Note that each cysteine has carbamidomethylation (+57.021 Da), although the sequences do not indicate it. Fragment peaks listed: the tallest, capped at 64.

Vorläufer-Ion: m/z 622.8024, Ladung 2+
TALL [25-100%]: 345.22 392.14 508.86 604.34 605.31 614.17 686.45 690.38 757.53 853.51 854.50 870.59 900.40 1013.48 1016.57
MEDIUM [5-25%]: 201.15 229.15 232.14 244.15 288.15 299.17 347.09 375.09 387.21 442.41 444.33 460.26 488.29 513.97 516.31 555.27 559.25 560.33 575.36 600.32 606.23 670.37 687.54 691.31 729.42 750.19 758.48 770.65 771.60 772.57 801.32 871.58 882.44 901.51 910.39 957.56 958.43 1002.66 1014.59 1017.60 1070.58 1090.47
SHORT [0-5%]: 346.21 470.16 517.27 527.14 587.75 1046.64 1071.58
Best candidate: DLYYDMVLGR
Confidence: 0.99
Could also be: nothing close
Chemical formula: C56H85N13O17S
Precursor mass error: -0.4 ppm
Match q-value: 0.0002
Species: Chlamydomonas reinhardtii
Neutral mass: 1243.590 Da
Ion assignments: 201.15 a2, 229.15 b2, 232.14 y2, 288.15 y5^2, 345.22 y3, 392.14 b3, 444.33 y4, 508.86 y8^2, 555.27 b4, 575.36 y5, 614.17 parent-H2O^2, 670.37 b5, 690.38 y6, 691.31 y6 M+1, 801.32 b6, 853.51 y7, 854.50 y7 M+1, 882.44 b7-H2O, 900.40 b7, 901.51 b7 M+1, 1013.48 b8, 1014.59 b8 M+1, 1016.57 y8, 1017.60 y8 M+1, 1070.58 b9, 1071.58 b9 M+1

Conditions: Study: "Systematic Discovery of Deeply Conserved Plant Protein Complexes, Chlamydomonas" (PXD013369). Sample: Chlamydomonas reinhardtii. The sample: run type: fraction series; strain: UTEX 2337 (cell wall-less); material: whole cells; extract: nuclear extract (CelLytic PN kit); method: size exclusion fractionation (BioSep-SEC-s4000), Orbitrap Fusion; fraction: 27. Digestion of the proteins employed trypsin. Expect fragment mass errors of up to 0.5 m/z.